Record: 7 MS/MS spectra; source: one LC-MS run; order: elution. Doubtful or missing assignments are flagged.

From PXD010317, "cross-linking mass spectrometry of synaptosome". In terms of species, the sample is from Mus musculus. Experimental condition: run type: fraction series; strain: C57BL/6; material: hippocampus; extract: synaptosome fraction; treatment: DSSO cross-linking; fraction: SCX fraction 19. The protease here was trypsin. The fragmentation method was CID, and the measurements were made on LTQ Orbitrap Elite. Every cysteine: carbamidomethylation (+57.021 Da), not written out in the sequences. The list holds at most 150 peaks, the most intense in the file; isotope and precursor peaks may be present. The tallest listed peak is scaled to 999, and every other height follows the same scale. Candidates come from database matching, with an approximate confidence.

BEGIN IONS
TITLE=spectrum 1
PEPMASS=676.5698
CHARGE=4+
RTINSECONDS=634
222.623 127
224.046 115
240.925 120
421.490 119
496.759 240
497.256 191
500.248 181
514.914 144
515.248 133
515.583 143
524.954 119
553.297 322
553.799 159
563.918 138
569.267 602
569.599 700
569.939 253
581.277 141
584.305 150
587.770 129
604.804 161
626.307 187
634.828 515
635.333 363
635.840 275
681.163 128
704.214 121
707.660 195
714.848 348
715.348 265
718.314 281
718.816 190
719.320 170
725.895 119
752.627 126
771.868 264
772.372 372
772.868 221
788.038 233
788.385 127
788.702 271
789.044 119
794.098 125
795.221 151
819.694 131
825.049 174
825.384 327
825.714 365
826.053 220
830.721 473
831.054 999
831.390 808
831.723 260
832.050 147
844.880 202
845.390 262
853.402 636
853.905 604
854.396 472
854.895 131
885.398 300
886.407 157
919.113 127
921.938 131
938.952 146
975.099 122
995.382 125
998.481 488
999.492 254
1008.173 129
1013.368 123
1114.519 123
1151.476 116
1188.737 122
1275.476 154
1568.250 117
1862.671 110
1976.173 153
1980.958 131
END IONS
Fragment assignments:
496.759,y8++
553.297,y9++
634.828,y10++
714.848,y11++
771.868,y12++
514.914,y12+++
853.402,y13++
569.267,y13+++
788.038,y19+++
830.721,y20+++
584.305,b5+
885.398,b8+
998.481,b9+
626.307,y10-NH3++
844.880,y13-NH3++
497.256,y8++ M+1
515.248,y12+++ M+1
515.583,y12+++ M+2
553.799,y9++ M+1
569.599,y13+++ M+1
569.939,y13+++ M+2
635.333,y10++ M+1
635.840,y10++ M+2
715.348,y11++ M+1
772.372,y12++ M+1
772.868,y12++ M+2
831.054,y20+++ M+1
831.390,y20+++ M+2
831.723,y20+++ M+3
853.905,y13++ M+1
886.407,b8+ M+1
999.492,b9+ M+1
Best hit: NVQLEDEGIYNCYITNPPDRHR (fairly confident)
Modified residues: only the fixed ones
Calculated monoisotopic mass: 2702.2507 Da
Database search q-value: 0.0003
Stretches of unproven order: N1-V2, L4-E5, D6-G8, T15-R22

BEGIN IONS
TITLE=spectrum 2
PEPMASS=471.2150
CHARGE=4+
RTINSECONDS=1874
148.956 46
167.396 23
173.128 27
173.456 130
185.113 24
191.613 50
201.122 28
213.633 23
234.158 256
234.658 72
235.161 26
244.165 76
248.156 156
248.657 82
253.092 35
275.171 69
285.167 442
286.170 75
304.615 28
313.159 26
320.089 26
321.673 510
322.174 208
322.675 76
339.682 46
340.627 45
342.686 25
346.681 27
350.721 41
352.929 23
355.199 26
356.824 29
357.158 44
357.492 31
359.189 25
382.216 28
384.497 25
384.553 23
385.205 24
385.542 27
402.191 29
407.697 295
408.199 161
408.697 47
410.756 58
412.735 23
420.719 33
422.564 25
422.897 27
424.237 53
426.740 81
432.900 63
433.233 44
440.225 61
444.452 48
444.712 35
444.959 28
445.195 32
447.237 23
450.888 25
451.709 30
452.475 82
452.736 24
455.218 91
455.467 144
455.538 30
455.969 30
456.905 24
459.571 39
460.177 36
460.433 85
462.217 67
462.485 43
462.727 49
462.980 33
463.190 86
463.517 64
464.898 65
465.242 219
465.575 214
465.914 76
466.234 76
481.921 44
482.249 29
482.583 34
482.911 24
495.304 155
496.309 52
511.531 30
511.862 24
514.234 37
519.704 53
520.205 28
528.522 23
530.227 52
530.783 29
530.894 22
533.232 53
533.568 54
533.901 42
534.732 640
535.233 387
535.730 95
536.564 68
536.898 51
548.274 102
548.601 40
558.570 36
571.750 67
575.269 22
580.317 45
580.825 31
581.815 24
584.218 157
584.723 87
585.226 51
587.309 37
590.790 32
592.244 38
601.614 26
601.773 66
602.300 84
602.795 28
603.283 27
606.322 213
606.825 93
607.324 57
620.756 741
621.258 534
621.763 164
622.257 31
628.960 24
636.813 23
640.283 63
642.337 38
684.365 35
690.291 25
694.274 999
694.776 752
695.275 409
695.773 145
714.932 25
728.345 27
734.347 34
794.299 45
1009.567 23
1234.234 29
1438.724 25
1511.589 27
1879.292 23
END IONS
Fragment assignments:
275.171,y2+
534.732,y9++
356.824,y9+++
592.244,y10++
620.756,y11++
694.274,y12++
463.190,y12+++
533.232,y14+++
285.167,b2+
382.216,b3+
191.613,b3++
495.304,b4+
248.156,b4++
642.337,b5+
321.673,b5++
407.697,b7++
536.564,b14+++
313.159,b5-NH3++
455.218,parent-CH4SO++++
320.089,internal M[Oxidation]GD
530.227,internal PLM[Oxidation]GD
248.657,b4++ M+1
286.170,b2+ M+1
322.174,b5++ M+1
322.675,b5++ M+2
408.199,b7++ M+1
408.697,b7++ M+2
455.467,parent-CH4SO++++ M+1
496.309,b4+ M+1
533.568,y14+++ M+1
533.901,y14+++ M+2
535.233,y9++ M+1
535.730,y9++ M+2
536.898,b14+++ M+1
621.258,y11++ M+1
621.763,y11++ M+2
694.776,y12++ M+1
695.275,y12++ M+2
695.773,y12++ M+3
Best hit: RQPLM[Oxidation]GDPEGEHEDQK (fairly confident)
Modified residues: oxidation on M5
Calculated monoisotopic mass: 1880.8323 Da
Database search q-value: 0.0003
Stretches of unproven order: R1-Q2, P8-D14, Q15-K16

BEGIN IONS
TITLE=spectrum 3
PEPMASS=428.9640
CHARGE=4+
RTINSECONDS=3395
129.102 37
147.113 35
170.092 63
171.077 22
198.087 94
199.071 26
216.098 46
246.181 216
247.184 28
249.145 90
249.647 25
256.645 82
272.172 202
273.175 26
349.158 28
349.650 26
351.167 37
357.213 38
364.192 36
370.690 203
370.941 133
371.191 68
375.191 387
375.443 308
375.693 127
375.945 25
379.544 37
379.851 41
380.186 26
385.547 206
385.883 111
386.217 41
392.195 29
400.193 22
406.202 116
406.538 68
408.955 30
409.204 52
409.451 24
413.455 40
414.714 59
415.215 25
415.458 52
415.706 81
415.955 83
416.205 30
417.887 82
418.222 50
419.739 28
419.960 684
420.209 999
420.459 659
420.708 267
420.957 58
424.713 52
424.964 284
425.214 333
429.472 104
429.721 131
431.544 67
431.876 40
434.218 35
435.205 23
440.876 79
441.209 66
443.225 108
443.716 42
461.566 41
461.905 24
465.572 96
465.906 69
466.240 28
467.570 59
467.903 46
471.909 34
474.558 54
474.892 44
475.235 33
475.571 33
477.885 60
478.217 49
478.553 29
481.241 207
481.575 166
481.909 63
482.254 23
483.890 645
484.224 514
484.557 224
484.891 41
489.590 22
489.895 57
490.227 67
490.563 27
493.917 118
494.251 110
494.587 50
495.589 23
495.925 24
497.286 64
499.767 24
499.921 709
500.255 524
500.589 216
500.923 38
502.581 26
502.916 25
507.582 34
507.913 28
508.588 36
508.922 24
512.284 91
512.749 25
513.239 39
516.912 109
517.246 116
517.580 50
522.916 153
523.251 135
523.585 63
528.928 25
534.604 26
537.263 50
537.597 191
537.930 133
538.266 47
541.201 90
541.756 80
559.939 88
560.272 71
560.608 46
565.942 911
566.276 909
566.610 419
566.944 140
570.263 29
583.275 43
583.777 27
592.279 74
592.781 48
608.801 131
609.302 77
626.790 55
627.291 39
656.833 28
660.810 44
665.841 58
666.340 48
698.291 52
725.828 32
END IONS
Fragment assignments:
147.113,y1+
246.181,y2+
512.284,y4+
256.645,y4++
364.192,y7++
414.714,y8++
443.225,y9++
499.767,y10++
385.547,y11+++
467.570,y13+++
499.921,y14+++
375.191,y14++++
528.928,y15+++
216.098,b2+
489.895,b14+++
522.916,b15+++
129.102,y1-H2O+
357.213,y3-H2O+
406.202,y8-NH3++
198.087,b2-H2O+
199.071,b2-NH3+
698.291,b6-NH3+
349.158,b6-H2O++
349.650,b6-NH3++
541.756,b11-H2O++
592.279,b12-H2O++
660.810,b13-H2O++
725.828,b14-NH3++
424.713,parent-NH3++++
247.184,y2+ M+1
375.443,y14++++ M+1
375.693,y14++++ M+2
375.945,y14++++ M+3
385.883,y11+++ M+1
386.217,y11+++ M+2
415.215,y8++ M+1
467.903,y13+++ M+1
490.227,b14+++ M+1
490.563,b14+++ M+2
500.255,y14+++ M+1
500.589,y14+++ M+2
500.923,y14+++ M+3
523.251,b15+++ M+1
523.585,b15+++ M+2
592.781,b12-H2O++ M+1
Best hit: QSPMDRLGTGGTHEVK (confident)
Modified residues: none
Calculated monoisotopic mass: 1711.8312 Da
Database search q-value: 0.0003
Stretches of unproven order: M4-D5, G10-T12, H13-E14

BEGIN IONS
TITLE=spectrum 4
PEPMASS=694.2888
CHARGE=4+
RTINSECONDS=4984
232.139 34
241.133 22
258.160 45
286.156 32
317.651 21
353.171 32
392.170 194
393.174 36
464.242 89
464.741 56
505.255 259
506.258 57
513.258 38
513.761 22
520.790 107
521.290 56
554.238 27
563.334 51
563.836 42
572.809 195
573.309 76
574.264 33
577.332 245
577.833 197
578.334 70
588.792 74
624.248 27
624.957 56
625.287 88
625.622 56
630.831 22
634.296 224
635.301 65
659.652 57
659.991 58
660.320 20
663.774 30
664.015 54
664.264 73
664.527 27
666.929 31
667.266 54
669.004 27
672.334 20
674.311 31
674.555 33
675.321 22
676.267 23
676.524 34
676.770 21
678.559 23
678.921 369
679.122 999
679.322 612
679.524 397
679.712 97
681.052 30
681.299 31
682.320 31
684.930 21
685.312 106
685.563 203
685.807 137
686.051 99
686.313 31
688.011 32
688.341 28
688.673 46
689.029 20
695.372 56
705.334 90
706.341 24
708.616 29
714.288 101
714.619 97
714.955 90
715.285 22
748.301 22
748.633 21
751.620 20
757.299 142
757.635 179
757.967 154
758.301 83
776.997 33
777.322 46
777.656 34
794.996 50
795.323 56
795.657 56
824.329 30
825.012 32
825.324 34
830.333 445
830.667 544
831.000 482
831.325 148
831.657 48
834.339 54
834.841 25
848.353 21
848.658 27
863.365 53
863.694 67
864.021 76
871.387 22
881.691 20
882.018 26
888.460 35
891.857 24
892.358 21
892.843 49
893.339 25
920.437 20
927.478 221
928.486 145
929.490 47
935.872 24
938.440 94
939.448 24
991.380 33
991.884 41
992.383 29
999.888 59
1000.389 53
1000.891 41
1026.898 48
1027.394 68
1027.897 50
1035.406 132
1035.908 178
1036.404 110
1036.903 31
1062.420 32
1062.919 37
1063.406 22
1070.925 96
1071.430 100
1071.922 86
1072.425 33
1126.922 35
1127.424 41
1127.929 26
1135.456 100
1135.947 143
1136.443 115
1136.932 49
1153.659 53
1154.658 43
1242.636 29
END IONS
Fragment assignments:
232.139,y2+
392.170,y3+
505.255,y4+
634.296,y5+
317.651,y5++
705.334,y6+
353.171,y6++
891.857,y15++
776.997,y19+++
830.333,y20+++
863.365,y21+++
286.156,b2+
554.238,b8++
834.339,b12++
999.888,b15++
666.929,b15+++
1035.406,b16++
1070.925,b17++
714.288,b17+++
1135.456,b18++
757.299,b18+++
794.996,b19+++
681.299,y12-NH3++
825.324,b12-H2O++
991.380,b15-NH3++
1026.898,b16-NH3++
1062.420,b17-NH3++
1126.922,b18-NH3++
258.160,a2+
393.174,y3+ M+1
506.258,y4+ M+1
635.301,y5+ M+1
667.266,b15+++ M+1
706.341,y6+ M+1
714.619,b17+++ M+1
714.955,b17+++ M+2
715.285,b17+++ M+3
757.635,b18+++ M+1
757.967,b18+++ M+2
758.301,b18+++ M+3
795.323,b19+++ M+1
795.657,b19+++ M+2
830.667,y20+++ M+1
831.000,y20+++ M+2
834.841,b12++ M+1
863.694,y21+++ M+1
864.021,y21+++ M+2
892.358,y15++ M+1
991.884,b15-NH3++ M+1
992.383,b15-NH3++ M+2
1000.389,b15++ M+1
1000.891,b15++ M+2
1027.394,b16-NH3++ M+1
1027.897,b16-NH3++ M+2
1035.908,b16++ M+1
1036.404,b16++ M+2
1036.903,b16++ M+3
1062.919,b17-NH3++ M+1
1071.430,b17++ M+1
1127.424,b18-NH3++ M+1
1127.929,b18-NH3++ M+2
Best hit: WVCDRQFDCEDRSDEAAELCGR (confident)
Modified residues: only the fixed ones
Calculated monoisotopic mass: 2773.1279 Da
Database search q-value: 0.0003
Stretches of unproven order: D4-F7, C9-R12, S13-E15, G21-R22

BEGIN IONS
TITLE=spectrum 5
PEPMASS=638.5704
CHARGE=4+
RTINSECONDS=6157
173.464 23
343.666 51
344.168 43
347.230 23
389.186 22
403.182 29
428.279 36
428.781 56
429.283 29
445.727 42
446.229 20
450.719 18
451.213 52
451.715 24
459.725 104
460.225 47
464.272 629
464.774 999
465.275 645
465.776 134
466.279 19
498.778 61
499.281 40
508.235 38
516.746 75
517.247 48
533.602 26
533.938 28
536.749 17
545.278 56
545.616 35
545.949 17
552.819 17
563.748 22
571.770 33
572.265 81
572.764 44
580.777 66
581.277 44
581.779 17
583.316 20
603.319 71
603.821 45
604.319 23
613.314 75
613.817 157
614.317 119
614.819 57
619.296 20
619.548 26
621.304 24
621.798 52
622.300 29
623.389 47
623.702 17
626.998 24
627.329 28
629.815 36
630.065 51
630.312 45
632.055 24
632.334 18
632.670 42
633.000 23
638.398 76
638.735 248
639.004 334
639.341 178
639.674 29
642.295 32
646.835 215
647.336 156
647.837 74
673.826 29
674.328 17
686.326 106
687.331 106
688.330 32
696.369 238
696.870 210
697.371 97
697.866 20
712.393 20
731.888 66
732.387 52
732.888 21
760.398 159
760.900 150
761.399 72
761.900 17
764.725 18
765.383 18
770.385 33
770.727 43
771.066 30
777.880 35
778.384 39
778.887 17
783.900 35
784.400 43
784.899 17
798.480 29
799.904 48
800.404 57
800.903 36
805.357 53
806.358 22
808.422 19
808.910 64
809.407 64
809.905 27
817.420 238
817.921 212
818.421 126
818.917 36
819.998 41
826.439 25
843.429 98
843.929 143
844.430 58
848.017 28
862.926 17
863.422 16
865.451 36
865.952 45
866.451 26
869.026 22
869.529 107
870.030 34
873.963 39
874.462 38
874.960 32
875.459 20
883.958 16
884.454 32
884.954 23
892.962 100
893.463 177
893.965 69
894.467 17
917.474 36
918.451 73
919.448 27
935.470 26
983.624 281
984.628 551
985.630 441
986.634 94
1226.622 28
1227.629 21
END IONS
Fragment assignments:
603.319,y11++
646.835,y12++
696.369,y13++
731.888,y14++
760.398,y15++
817.420,y16++
545.278,y16+++
873.963,y17++
642.295,b5+
805.357,b6+
403.182,b6++
918.451,b7+
459.725,b7++
516.746,b8++
580.777,b10++
630.312,b11++
673.826,b12++
808.422,y16-H2O++
808.910,y16-NH3++
865.451,y17-NH3++
450.719,b7-H2O++
451.213,b7-NH3++
508.235,b8-NH3++
536.749,b9-NH3++
571.770,b10-H2O++
572.265,b10-NH3++
621.304,b11-H2O++
621.798,b11-NH3++
451.715,b7-NH3++ M+1
460.225,b7++ M+1
517.247,b8++ M+1
545.616,y16+++ M+1
545.949,y16+++ M+2
572.764,b10-NH3++ M+1
581.277,b10++ M+1
581.779,b10++ M+2
603.821,y11++ M+1
604.319,y11++ M+2
622.300,b11-NH3++ M+1
647.336,y12++ M+1
647.837,y12++ M+2
674.328,b12++ M+1
696.870,y13++ M+1
697.371,y13++ M+2
732.387,y14++ M+1
732.888,y14++ M+2
760.900,y15++ M+1
761.399,y15++ M+2
761.900,y15++ M+3
806.358,b6+ M+1
809.407,y16-NH3++ M+1
809.905,y16-NH3++ M+2
817.921,y16++ M+1
818.421,y16++ M+2
818.917,y16++ M+3
865.952,y17-NH3++ M+1
866.451,y17-NH3++ M+2
874.462,y17++ M+1
874.960,y17++ M+2
875.459,y17++ M+3
919.448,b7+ M+1
Best hit: NQRQDYLNGAVSGSVQATDRLMK (fairly confident)
Modified residues: none
Calculated monoisotopic mass: 2550.2609 Da
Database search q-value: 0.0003
Stretches of unproven order: N1-D5, G13-K23

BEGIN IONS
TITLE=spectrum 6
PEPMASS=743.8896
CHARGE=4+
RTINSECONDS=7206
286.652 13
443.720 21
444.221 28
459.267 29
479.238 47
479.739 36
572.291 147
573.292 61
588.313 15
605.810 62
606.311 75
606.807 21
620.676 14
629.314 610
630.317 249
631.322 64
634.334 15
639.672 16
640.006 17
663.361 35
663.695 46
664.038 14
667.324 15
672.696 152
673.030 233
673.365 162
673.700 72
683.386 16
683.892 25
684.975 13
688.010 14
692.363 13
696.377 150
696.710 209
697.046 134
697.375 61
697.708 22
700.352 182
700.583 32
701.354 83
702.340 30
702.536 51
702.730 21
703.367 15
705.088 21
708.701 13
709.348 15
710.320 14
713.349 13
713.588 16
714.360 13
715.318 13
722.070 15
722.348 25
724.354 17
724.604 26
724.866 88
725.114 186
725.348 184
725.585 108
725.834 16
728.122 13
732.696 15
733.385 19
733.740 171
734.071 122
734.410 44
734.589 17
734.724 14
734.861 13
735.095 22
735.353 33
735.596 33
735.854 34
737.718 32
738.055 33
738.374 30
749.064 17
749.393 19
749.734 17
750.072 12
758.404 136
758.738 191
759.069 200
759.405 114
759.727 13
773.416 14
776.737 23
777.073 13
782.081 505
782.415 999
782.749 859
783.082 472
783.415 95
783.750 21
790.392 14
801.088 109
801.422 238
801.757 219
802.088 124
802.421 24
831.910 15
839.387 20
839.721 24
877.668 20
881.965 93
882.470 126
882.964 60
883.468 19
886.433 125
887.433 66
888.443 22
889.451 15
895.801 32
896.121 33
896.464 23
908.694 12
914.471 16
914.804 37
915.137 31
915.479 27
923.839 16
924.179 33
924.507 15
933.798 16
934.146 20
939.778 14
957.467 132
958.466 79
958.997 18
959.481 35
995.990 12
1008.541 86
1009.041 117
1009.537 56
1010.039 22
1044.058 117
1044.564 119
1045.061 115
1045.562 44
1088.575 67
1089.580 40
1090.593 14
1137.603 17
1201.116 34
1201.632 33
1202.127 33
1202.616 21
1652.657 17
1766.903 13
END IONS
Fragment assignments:
572.291,y5+
286.652,y5++
629.314,y6+
700.352,y7+
886.433,y8+
443.720,y8++
957.467,y9+
479.238,y9++
605.810,y12++
776.737,y23+++
683.386,b13++
881.965,b17++
588.313,b17+++
958.997,b19++
639.672,b19+++
1008.541,b20++
672.696,b20+++
1044.058,b21++
696.377,b21+++
758.404,b22+++
782.081,b23+++
1201.116,b24++
801.088,b24+++
914.471,b27+++
479.739,y9++ M+1
573.292,y5+ M+1
606.311,y12++ M+1
606.807,y12++ M+2
630.317,y6+ M+1
631.322,y6+ M+2
640.006,b19+++ M+1
673.030,b20+++ M+1
673.365,b20+++ M+2
673.700,b20+++ M+3
683.892,b13++ M+1
696.710,b21+++ M+1
697.046,b21+++ M+2
697.375,b21+++ M+3
701.354,y7+ M+1
758.738,b22+++ M+1
759.069,b22+++ M+2
759.405,b22+++ M+3
777.073,y23+++ M+1
782.415,b23+++ M+1
782.749,b23+++ M+2
783.082,b23+++ M+3
801.422,b24+++ M+1
801.757,b24+++ M+2
802.088,b24+++ M+3
882.470,b17++ M+1
882.964,b17++ M+2
883.468,b17++ M+3
887.433,y8+ M+1
888.443,y8+ M+2
889.451,y8+ M+3
914.804,b27+++ M+1
915.137,b27+++ M+2
915.479,b27+++ M+3
958.466,y9+ M+1
1009.041,b20++ M+1
1009.537,b20++ M+2
1010.039,b20++ M+3
1044.564,b21++ M+1
1045.061,b21++ M+2
1045.562,b21++ M+3
Best hit: FGQVGRAPRPSVLPQGDPGVAWAGPWGGR (fairly confident)
Modified residues: none
Calculated monoisotopic mass: 2971.5318 Da
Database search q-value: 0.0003
Stretches of unproven order: F1-R6, A7-L13, P14-D17, P18-G19, P25-G27, G28-R29

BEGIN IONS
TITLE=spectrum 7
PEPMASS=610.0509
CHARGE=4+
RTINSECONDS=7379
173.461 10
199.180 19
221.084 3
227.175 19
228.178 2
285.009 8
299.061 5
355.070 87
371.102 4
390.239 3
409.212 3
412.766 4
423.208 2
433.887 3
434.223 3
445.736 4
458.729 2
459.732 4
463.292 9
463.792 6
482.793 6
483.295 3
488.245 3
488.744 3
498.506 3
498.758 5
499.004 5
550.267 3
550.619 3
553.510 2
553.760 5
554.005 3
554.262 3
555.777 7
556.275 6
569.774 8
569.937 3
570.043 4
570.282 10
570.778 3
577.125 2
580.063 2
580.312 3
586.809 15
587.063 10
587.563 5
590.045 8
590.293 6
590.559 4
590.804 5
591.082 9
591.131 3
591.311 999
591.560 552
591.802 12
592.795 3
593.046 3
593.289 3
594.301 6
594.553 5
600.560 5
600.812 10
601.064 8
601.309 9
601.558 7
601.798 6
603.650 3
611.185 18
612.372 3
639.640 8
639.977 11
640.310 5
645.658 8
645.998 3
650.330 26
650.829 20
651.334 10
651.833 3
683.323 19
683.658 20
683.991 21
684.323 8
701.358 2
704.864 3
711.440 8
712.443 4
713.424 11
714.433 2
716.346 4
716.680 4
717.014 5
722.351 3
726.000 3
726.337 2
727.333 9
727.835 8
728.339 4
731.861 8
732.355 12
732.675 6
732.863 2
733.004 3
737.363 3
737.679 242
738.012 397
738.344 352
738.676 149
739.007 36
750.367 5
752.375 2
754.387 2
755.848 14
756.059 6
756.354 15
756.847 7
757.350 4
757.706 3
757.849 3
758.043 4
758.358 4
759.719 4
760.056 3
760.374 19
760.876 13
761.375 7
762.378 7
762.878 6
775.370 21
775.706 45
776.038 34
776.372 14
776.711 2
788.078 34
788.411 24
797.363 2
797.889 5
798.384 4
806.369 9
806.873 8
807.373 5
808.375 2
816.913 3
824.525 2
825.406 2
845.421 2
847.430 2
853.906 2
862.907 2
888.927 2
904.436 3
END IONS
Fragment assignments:
847.430,y7+
601.798,y10++
650.330,y11++
433.887,y11+++
731.861,y12++
760.374,y13++
816.913,y14++
683.323,y17+++
737.679,y18+++
553.510,y18++++
775.370,y19+++
227.175,b2+
390.239,b3+
459.732,b7++
488.245,b8++
569.774,b9++
722.351,b12++
592.795,y10-H2O++
199.180,a2+
228.178,b2+ M+1
434.223,y11+++ M+1
488.744,b8++ M+1
553.760,y18++++ M+1
650.829,y11++ M+1
651.334,y11++ M+2
651.833,y11++ M+3
683.658,y17+++ M+1
683.991,y17+++ M+2
684.323,y17+++ M+3
738.012,y18+++ M+1
738.344,y18+++ M+2
738.676,y18+++ M+3
760.876,y13++ M+1
761.375,y13++ M+2
775.706,y19+++ M+1
776.038,y19+++ M+2
776.372,y19+++ M+3
Best hit: LLYM[Oxidation]HMLGYPAHFGQLECLK (tentative); or LLYMHM[Oxidation]LGYPAHFGQLECLK (tentative)